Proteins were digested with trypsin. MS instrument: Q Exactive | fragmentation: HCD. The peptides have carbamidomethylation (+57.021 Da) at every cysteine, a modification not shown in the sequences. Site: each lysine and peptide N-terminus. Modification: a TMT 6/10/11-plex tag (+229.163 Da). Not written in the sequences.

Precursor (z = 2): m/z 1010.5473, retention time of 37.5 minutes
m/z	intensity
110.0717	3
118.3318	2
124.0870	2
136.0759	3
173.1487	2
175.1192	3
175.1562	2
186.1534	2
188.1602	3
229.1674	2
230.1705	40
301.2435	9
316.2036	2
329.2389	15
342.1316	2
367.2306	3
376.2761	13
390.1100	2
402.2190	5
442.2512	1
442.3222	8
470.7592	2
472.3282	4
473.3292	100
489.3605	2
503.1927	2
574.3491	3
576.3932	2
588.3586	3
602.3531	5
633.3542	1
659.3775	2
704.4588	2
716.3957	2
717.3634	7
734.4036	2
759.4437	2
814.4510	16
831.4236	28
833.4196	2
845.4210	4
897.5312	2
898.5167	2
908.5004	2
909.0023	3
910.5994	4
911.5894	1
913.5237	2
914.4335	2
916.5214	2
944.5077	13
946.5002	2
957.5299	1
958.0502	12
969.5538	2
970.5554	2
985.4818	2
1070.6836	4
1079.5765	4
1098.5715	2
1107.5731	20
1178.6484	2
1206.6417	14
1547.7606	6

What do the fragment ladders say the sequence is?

The precursor, m/z 1010.5473 with charge state 2+, has neutral mass 2019.080 Da.

y ladder, starting at 19.018 for water plus a proton, read from the C-terminus:
y1 376.2761: +357.2583 = K(+229.16)
y2 473.3292: +97.0531 = P
y3 588.3586: +115.0294 = D
y5 814.4510: +226.0924 = a gap that may be E + P (this step gives no order)
y6 913.5237: +99.0727 = V
The gap from the last y ion to the whole peptide (MH+) is 1106.56, which corresponds to residues not identified by this step

Here is the b series, read from the N-terminus and starting from a proton (1.007):
b1 329.2389: +328.2316 = V with the terminal +229.16
b2 442.3222: +113.0833 = L/I
b3 602.3531: +160.0309 = C(+57.02)
b4 659.3775: +57.0244 = G
b5 716.3957: +57.0182 = G
b6 831.4236: +115.0279 = D
b7 944.5077: +113.0841 = L/I
b8 1107.5731: +163.0654 = Y
b9 1206.6417: +99.0686 = V
b? 1547.7606: +341.1189 = residues not identified by this step
Taking water and the last b ion from MH+ leaves 454.32 = a gap that may be K(+229.16) + P (this step gives no order)

The steps fix VLCGGDLYV[226.0924]DPK, where a mass stands for residues that they leave open. L stands for leucine or isoleucine, which have the same mass.

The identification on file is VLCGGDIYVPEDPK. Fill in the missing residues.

226.0924 = PE (calculated 226.095)
Whole peptide: calculated 2019.075 Da, measured 2019.080.

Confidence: 99%
Matched peaks: {"imm. Y": 136.0759, "cleaved tag": 230.1705, "a1": 301.2435, "b1": 329.2389, "int PED": 342.1316, "y1": 376.2761, "int CGGD": 390.1100, "b2": 442.3222, "y2": 473.3292, "y3": 588.3586, "b3": 602.3531, "b4": 659.3775, "b5": 716.3957, "y5": 814.4510, "b6": 831.4236, "y6": 913.5237, "b7": 944.5077, "a8": 1079.5765, "b8": 1107.5731, "a9": 1178.6484, "b9": 1206.6417, "b12": 1547.7606}